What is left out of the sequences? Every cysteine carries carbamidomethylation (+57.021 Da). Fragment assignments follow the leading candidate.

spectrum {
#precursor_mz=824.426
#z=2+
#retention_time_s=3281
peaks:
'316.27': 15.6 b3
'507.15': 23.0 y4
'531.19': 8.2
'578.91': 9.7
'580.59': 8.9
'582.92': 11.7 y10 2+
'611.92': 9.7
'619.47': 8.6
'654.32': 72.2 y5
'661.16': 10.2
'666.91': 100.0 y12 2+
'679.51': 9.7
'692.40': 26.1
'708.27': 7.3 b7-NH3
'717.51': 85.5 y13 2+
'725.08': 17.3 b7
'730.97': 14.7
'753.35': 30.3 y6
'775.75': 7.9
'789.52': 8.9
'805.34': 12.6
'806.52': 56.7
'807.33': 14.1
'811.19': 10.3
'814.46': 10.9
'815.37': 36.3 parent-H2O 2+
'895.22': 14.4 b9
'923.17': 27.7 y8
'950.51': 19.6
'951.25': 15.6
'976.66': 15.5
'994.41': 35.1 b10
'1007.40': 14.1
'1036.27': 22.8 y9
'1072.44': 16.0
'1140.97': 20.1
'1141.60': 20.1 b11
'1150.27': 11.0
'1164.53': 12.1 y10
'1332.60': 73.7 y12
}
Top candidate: DVTPAQIVAVFDNMK [99%]
Modifications: none
Explained intensity: 64%
Protein match: Pyruvate:ferredoxin oxidoreductase (nifJ_1, A0A136WID6)
Position in protein: 369-383
Species: Anaerotignum neopropionicum
Order taken from the database: D1-V2, P4-A5, V8-A9, D12-K15

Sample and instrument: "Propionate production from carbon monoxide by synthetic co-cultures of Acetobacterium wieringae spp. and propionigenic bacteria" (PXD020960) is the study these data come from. Species in the dataset: Acetobacterium wieringae and Anaerotignum neopropionicum DSM 3847. Sample details: strain: Acetobacterium wieringae strain JM + Anaerotignum neopropionicum DSM 3847; material: cell pellet; treatment: carbon monoxide with 20 mM acetate; medium: basal medium with 1 mM formate, 0.1 g/L yeast extract, 20 mM acetate, CO/N2/CO2 (50:30:20) headspace; time: day 15; extract: SDS lysate, in-gel trypsin digest; fraction: gel slice 1. Proteins were proteolysed with trypsin. Spectra from LTQ Orbitrap, fragmentation method CID. Low-resolution MS/MS; allow 0.5 m/z on fragment masses.